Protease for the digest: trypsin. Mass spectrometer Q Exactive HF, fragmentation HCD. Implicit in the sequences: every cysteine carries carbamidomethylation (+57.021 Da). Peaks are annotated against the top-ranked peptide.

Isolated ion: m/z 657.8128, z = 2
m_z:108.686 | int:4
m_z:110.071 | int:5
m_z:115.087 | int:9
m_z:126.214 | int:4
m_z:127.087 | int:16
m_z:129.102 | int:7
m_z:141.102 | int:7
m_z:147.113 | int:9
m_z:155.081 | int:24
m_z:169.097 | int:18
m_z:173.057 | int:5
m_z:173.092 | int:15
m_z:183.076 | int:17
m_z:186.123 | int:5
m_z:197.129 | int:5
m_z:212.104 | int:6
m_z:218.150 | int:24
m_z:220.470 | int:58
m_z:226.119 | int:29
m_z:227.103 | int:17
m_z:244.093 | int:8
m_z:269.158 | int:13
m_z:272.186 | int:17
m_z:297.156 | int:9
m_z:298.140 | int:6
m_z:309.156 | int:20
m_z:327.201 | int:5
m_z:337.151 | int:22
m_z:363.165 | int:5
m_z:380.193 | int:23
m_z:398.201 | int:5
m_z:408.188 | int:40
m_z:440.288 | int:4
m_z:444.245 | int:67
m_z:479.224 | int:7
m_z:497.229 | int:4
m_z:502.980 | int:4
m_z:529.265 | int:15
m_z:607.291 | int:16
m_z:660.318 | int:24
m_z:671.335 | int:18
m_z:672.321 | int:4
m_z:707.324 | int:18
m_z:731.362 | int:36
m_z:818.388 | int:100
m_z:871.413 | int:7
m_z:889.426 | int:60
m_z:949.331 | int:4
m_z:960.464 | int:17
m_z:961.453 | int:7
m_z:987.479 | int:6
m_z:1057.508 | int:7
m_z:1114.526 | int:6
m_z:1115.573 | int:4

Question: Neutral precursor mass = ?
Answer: The expression (m/z − 1.00728) × 2 evaluates to 1313.611 Da.

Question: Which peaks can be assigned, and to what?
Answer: {"127.087": "int GP-CO", "129.102": "y1-H2O", "141.102": "int PA-CO", "147.113": "y1", "155.081": "int GP", "169.097": "int PA", "173.092": "a2", "183.076": "b2-H2O", "218.150": "y2", "226.119": "int AGP", "227.103": "int EP", "297.156": "int AGPA", "298.140": "int PEA", "337.151": "b4-H2O", "398.201": "int PAASA", "408.188": "b5-H2O", "444.245": "y4", "479.224": "b6-H2O", "497.229": "b6", "529.265": "y11++", "660.318": "y6", "731.362": "y7", "818.388": "y8", "871.413": "y9-H2O", "889.426": "y9", "960.464": "y10", "1057.508": "y11", "1114.526": "y12"}

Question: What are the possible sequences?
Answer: EAGPAASASEPEAK, 0.99

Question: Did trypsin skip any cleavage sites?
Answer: Zero.

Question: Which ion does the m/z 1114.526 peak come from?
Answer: At m/z 1114.526: y12, corresponding to the last 12 residues (GPAASASEPEAK), charge 1+.